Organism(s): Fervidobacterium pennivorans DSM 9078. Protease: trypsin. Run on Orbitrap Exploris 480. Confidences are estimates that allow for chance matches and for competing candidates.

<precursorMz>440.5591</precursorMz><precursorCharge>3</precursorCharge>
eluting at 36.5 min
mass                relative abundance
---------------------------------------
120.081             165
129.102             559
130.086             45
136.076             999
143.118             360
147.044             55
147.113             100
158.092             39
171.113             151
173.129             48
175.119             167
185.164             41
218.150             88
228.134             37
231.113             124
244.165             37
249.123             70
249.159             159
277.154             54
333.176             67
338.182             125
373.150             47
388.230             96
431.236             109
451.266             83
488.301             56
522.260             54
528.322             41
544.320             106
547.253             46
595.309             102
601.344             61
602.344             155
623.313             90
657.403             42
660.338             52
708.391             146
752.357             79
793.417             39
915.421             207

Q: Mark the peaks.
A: 136.076 = Imm-Y | 158.092 = y1-NH3 | 175.119 = y1 | 249.159 = a2 | 277.154 = b2 | 338.182 = y2 | 451.266 = y3 | 522.260 = y8^2+ | 623.313 = y5 | 660.338 = precursor^2+ | 752.357 = y6 | 915.421 = y7

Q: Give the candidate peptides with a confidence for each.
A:
- YIKYEGDIYR (confidence 0.99)

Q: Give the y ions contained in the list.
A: y1, y2, y3, y5, y6, y7 and y8.

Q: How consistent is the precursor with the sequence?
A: The deviation from the calculated m/z of 440.5592 is -0.2 ppm.

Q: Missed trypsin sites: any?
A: 1 (after K3).

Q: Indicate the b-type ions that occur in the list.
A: b2.